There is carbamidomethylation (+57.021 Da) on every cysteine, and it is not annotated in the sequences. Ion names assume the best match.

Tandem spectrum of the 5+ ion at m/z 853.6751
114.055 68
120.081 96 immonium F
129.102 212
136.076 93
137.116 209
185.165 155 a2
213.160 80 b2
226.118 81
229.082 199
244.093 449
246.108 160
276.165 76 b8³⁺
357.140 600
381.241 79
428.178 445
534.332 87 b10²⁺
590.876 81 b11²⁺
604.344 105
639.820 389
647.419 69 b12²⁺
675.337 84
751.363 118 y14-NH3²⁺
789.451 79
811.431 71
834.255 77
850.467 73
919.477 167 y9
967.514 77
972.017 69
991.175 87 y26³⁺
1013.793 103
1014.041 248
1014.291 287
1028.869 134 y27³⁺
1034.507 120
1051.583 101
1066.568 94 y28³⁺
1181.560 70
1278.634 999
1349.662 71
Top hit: VLGEKGKNIKIISKIENHEGVRRFDEILEASDGIMVAR (60%)
Observed mass: 4263.339 Da

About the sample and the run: Derived from Homo sapiens. The sample: strain: MCF-7; material: cell lysate; method: SILAC, Q Exactive; silac pair: MCF-7 vs MCF-7 control. Digestion was done with trypsin. Precursor fragmentation: HCD.